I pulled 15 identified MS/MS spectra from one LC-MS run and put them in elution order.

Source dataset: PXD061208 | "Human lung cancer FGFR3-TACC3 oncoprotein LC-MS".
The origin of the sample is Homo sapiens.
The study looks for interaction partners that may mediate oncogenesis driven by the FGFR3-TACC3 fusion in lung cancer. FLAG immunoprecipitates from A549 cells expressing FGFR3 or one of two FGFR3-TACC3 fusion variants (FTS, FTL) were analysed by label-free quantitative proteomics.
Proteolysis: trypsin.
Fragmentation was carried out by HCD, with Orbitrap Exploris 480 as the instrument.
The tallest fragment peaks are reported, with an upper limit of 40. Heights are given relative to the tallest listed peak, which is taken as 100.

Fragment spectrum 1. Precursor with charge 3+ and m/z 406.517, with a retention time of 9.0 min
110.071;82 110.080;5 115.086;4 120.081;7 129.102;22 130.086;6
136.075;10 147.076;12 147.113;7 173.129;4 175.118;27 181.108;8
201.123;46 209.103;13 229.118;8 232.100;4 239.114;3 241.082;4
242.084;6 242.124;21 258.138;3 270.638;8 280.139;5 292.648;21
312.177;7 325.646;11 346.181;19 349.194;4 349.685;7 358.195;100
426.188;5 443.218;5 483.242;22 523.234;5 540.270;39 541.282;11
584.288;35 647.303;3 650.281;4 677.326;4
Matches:
* HAASC[+71.0371]HPMHR, probability 90%
Protein match: DNA topoisomerase 3-beta-1 (TOP3B, O95985)
Assigned peaks:
y1	175.118
y2	312.177
y3	443.218
y4	540.270
y4^2+	270.638
y5	677.326
y6^2+	426.188
b2	209.103
b3	280.139
a2	181.108
H immonium	110.071

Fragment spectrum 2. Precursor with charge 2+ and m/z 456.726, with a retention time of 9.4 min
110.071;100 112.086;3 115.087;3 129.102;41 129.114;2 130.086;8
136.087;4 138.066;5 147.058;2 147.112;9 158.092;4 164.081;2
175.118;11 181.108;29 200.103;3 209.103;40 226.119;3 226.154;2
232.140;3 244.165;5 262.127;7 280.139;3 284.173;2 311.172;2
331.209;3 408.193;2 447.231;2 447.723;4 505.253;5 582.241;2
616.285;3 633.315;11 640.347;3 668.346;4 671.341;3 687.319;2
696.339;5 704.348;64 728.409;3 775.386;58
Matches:
* HAAQC[+71.0371]VGR, probability 90%
Protein match: General transcription and DNA repair factor IIH helicase subunit XPD (ERCC2, P18074)
Assigned peaks:
y1	175.118
y2	232.140
y3	331.209
y4	505.253
y5	633.315
y6	704.348
y7	775.386
b2	209.103
b3	280.139
b4	408.193
b5	582.241
y1-NH3	158.092
y5-NH3	616.285
y6-NH3	687.319
b3-H2O	262.127
a2	181.108
p-H2O^2+	447.723
int. AQ	200.103
H immonium	110.071
R-NH3 immonium	112.086
R immonium	129.114

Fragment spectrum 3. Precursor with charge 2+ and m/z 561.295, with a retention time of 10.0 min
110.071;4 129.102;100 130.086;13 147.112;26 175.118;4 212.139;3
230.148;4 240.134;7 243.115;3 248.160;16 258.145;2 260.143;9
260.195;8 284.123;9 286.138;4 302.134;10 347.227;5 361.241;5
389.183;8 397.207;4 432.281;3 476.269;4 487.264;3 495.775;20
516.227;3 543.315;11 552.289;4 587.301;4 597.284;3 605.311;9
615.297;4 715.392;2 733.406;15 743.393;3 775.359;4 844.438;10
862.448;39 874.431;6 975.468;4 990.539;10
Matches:
* MKEKEEVTK, probability 99%
Calculated monoisotopic mass: 1120.5798 Da
Protein match: Bromodomain adjacent to zinc finger domain protein 2A (BAZ2A, Q9UIF9)
Assigned peaks:
y1	147.112
y2	248.160
y3	347.227
y4	476.269
y5	605.311
y6	733.406
y7	862.448
y8	990.539
y8^2+	495.775
b2	260.143
b3	389.183
b6	775.359
b7	874.431
y1-H2O	129.102
y1-NH3	130.086
y2-H2O	230.148
y5-H2O	587.301
y6-H2O	715.392
y7-H2O	844.438
y8-NH3^2+	487.264
b2-NH3	243.115
p-H2O^2+	552.289
int. KE-H2O	240.134
int. KE	258.145
int. EKEE	516.227

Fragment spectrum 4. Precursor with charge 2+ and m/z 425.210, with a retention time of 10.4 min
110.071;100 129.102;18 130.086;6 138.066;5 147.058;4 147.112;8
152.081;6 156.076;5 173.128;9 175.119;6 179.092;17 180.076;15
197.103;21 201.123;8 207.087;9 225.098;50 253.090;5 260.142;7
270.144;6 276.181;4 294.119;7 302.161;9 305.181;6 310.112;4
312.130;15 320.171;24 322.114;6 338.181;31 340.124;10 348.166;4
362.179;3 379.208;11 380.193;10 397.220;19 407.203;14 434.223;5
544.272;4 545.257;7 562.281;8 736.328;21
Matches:
* LC[+71.0371]QESAK, probability 90%
Protein match: Histone-lysine N-methyltransferase NSD2 (NSD2, O96028)
Assigned peaks:
y1	147.112
y3	305.181
y4	434.223
y5	562.281
y6	736.328
y1-H2O	129.102
y1-NH3	130.086
y2-NH3	201.123
y5-H2O	544.272
y5-NH3	545.257
a2	260.142

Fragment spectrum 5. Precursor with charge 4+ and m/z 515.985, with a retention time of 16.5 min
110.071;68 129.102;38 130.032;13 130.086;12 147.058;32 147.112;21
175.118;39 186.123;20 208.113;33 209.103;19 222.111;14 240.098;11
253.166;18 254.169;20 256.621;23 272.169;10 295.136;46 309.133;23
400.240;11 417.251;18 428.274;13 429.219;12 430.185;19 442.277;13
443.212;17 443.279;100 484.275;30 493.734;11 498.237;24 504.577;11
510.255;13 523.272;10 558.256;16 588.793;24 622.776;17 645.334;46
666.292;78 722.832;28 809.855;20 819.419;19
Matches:
* HAPHC[+71.0371]LSEEEGEQDRPR, probability 90%
Protein match: DnaJ homolog subfamily B member 6 (DNAJB6, O75190)
Assigned peaks:
y1	175.118
y2	272.169
y3	428.274
y8^2+	493.734
y9^2+	558.256
y10^2+	622.776
y11^2+	666.292
y12^2+	722.832
y13^2+	809.855
b2	209.103
b4	443.212
b4^2+	222.111
b5^2+	309.133
H immonium	110.071

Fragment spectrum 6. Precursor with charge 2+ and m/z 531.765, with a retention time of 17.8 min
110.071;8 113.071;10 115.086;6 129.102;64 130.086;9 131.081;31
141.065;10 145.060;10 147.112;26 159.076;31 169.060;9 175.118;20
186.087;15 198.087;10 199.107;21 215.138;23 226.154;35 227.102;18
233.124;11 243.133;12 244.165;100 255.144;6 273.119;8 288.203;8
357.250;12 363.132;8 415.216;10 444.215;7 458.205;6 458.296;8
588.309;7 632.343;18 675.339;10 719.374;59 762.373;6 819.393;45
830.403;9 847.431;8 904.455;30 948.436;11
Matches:
* ASGQSC[+71.0371]TLPK, probability 90%
Protein match: Regulator of nonsense transcripts 3B (UPF3B, Q9BZI7)
Assigned peaks:
y1	147.112
y2	244.165
y3	357.250
y4	458.296
y5	632.343
y6	719.374
y7	847.431
y8	904.455
b2	159.076
y1-H2O	129.102
y1-NH3	130.086
y2-H2O	226.154
y7-NH3	830.403
y7-H2O^2+	415.216
y8-NH3^2+	444.215
b2-H2O	141.065
b3-H2O	198.087
a2	131.081
int. SG	145.060
int. GQ	186.087
int. TL	215.138
int. SGQ	273.119
int. SC[+71.0371]T	363.132

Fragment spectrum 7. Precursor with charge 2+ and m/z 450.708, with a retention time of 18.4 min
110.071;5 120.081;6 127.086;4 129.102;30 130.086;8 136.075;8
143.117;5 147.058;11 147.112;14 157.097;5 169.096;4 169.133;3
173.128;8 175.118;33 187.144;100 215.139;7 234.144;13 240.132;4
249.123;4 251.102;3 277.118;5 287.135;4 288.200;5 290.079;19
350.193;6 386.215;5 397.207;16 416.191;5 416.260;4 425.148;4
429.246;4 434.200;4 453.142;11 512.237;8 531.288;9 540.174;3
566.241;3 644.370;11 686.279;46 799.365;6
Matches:
* TLC[+71.0371]DYSK, probability 90%
Protein match: Protein arginine N-methyltransferase 5 (PRMT5, O14744)
Assigned peaks:
y1	147.112
y2	234.144
y3	397.207
y4	512.237
y5	686.279
y6	799.365
b2	215.139
y1-H2O	129.102
y1-NH3	130.086
a2	187.144
int. YS	251.102
int. C[+71.0371]D	290.079
int. C[+71.0371]DY	453.142
int. C[+71.0371]DYS	540.174
Y immonium	136.075

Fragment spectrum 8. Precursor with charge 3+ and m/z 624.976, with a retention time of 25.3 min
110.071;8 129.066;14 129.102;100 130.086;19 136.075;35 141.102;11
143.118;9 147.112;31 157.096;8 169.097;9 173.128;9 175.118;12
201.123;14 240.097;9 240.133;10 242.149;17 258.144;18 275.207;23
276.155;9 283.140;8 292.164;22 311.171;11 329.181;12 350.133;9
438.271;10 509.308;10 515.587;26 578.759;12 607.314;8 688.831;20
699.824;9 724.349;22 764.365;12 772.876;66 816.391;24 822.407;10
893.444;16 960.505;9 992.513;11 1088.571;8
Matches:
* AGLSPANC[+71.0371]QSDRVNLEK, probability 90%
Protein match: Ribosome biogenesis protein BMS1 homolog (BMS1, Q14692)
Assigned peaks:
y1	147.112
y2	276.155
y8	960.505
y9	1088.571
y11^2+	688.831
y12^2+	724.349
y13^2+	772.876
y14^2+	816.391
b2	129.066
b3	242.149
b4	329.181
y1-H2O	129.102
y1-NH3	130.086
y2-H2O	258.144
y13-NH3^2+	764.365
b4-H2O	311.171
int. PA-CO	141.102
int. PA	169.097
int. LS-CO	173.128
int. LS	201.123
int. PAN	283.140

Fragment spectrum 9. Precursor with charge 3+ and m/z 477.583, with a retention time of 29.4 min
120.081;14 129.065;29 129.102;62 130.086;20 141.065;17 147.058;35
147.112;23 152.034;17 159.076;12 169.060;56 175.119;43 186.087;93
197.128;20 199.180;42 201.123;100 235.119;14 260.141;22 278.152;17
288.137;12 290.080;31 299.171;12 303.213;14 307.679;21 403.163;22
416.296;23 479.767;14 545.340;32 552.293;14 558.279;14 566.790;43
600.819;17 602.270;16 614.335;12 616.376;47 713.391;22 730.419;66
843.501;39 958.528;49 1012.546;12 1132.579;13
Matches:
* GQLC[+71.0371]DLNAELKR, probability 90%
Protein match: Kinesin-like protein KIFC1 (KIFC1, Q9BW19)
Assigned peaks:
y1	175.119
y2	303.213
y3	416.296
y4	545.340
y5	616.376
y6	730.419
y7	843.501
y8	958.528
y8^2+	479.767
y9	1132.579
y9^2+	566.790
b2	186.087
b3	299.171
y6-NH3	713.391
y9-NH3^2+	558.279
b2-NH3	169.060
int. LC[+71.0371]-CO	260.141
int. LC[+71.0371]	288.137
int. C[+71.0371]D	290.080
int. LC[+71.0371]D	403.163

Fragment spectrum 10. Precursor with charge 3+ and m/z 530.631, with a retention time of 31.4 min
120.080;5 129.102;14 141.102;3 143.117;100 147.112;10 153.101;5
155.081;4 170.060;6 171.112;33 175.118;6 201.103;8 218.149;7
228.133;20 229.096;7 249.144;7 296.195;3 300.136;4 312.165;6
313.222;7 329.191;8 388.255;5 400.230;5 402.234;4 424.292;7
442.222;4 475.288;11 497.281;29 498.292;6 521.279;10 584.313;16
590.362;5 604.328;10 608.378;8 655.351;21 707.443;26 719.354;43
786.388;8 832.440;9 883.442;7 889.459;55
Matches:
* KPVVPSVPMASPAPGR, probability 99%
Calculated monoisotopic mass: 1588.8759 Da
Protein match: Death-inducer obliterator 1 (DIDO1, Q9BTC0)
Assigned peaks:
y1	175.118
y3	329.191
y4	400.230
y5	497.281
y5^2+	249.144
y6	584.313
y7	655.351
y8	786.388
y9	883.442
y9^2+	442.222
b4	424.292
b6	608.378
b7	707.443
y3-NH3	312.165
b6-H2O	590.362
int. PVV	296.195
int. PMA	300.136

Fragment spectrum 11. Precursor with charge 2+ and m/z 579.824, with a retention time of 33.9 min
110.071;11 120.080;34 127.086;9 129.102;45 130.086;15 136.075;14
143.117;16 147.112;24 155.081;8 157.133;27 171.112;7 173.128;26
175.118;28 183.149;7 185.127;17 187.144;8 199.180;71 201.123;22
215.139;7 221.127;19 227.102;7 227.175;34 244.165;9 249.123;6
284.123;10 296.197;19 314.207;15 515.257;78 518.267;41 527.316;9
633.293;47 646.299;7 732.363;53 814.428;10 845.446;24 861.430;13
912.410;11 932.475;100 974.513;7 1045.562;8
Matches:
* LLSLVDSAGQR, probability 99%
Calculated monoisotopic mass: 1157.6404 Da
Protein match: E3 ubiquitin-protein ligase RNF213 (RNF213, Q63HN8)
Assigned peaks:
y1	175.118
y5	518.267
y6	633.293
y7	732.363
y8	845.446
y9	932.475
y10	1045.562
b2	227.175
b3	314.207
b3-H2O	296.197
a2	199.180
int. LS-CO	173.128
int. LS	201.123

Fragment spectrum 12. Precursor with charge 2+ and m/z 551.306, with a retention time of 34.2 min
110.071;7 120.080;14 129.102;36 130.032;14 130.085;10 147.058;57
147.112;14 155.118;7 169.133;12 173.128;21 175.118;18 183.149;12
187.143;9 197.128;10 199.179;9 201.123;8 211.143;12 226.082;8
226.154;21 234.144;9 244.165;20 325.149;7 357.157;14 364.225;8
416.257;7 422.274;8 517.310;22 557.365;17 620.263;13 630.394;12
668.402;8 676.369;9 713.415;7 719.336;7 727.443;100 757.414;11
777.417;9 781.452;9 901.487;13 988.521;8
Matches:
* LSC[+71.0371]PITALGR, probability 90%
Protein match: Probable ATP-dependent RNA helicase DHX37 (DHX37, Q8IY37)
Assigned peaks:
y1	175.118
y4	416.257
y5	517.310
y6	630.394
y7	727.443
y7^2+	364.225
y8	901.487
y9	988.521
b2	201.123
b3-H2O	357.157
a2	173.128

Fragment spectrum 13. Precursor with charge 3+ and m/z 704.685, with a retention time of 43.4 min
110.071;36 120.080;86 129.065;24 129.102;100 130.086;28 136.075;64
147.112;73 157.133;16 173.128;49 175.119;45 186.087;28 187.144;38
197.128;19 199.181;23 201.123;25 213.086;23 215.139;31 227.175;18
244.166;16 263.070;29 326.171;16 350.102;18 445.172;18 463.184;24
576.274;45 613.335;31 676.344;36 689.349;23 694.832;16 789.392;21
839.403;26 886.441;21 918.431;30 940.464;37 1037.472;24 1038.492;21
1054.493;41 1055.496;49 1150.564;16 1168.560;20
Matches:
* M[+15.9949]DSLLIAGQINTYC[+71.0371]QNIK, probability 90%
Protein match: Eukaryotic translation initiation factor 3 subunit H (EIF3H, O15372)
Assigned peaks:
y1	147.112
y5	676.344
y6	839.403
y7	940.464
y8	1054.493
b2	263.070
b3	350.102
b4	463.184
b5	576.274
b6	689.349
y1-H2O	129.102
y1-NH3	130.086
y8-NH3	1037.472
y9-NH3	1150.564
b4-H2O	445.172
Y immonium	136.075
y8 M+1	1055.496

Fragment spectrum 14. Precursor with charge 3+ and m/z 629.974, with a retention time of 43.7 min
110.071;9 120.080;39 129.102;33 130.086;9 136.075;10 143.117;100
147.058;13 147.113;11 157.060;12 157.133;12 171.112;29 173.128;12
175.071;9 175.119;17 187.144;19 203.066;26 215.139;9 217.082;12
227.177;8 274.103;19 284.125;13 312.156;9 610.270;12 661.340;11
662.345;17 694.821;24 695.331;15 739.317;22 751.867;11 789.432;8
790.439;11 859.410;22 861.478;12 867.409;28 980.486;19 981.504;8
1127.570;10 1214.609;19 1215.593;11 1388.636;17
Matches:
* AVDTIC[+71.0371]SFLKENC[+71.0371]FR, probability 90%
Protein match: 2'-5'-oligoadenylate synthase 3 (OAS3, Q9Y6K5)
Assigned peaks:
y1	175.119
y4	610.270
y5	739.317
y6	867.409
y7	980.486
y8	1127.570
y9	1214.609
y10	1388.636
y10^2+	694.821
y13^2+	859.410
b2	171.112
a2	143.117
int. TI-CO	187.144
int. TI	215.139
int. DT	217.082
F immonium	120.080

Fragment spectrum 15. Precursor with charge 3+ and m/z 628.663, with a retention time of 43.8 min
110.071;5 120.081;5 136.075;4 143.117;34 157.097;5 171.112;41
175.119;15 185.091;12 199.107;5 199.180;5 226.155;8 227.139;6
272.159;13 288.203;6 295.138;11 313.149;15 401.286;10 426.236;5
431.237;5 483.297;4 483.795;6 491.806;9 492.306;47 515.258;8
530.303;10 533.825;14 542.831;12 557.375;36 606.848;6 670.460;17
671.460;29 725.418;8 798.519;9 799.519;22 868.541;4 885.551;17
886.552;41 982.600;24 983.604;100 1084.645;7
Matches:
* HTYLPLEVC[+71.0371]NIVAGQR, probability 90%
Assigned peaks:
y1	175.119
y4	431.237
y5	530.303
b4	515.258
H immonium	110.071
Y immonium	136.075